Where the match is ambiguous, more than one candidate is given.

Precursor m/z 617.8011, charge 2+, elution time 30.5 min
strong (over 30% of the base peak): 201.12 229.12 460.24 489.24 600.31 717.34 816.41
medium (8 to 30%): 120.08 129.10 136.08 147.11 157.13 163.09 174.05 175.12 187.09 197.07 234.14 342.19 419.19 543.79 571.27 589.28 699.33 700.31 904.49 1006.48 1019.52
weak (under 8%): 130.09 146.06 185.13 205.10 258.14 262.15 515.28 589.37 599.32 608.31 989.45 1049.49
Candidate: DIW[+3.9949]VQEPESK (high, 90%)
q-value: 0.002
Peak annotations:
129.10 → y1-H2O
130.09 → y1-NH3
147.11 → y1
201.12 → a2
229.12 → b2
234.14 → y2
419.19 → b3
460.24 → y4
571.27 → y5-H2O
589.28 → y5
699.33 → y6-H2O
700.31 → y6-NH3
717.34 → y6
816.41 → y7
989.45 → y8-NH3
1006.48 → y8

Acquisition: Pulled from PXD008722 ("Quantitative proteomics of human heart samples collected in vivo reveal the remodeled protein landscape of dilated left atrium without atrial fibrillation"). The sample was obtained from Homo sapiens. Protein digestion was performed with trypsin. The instrument was Q Exactive, and the fragmentation method was HCD.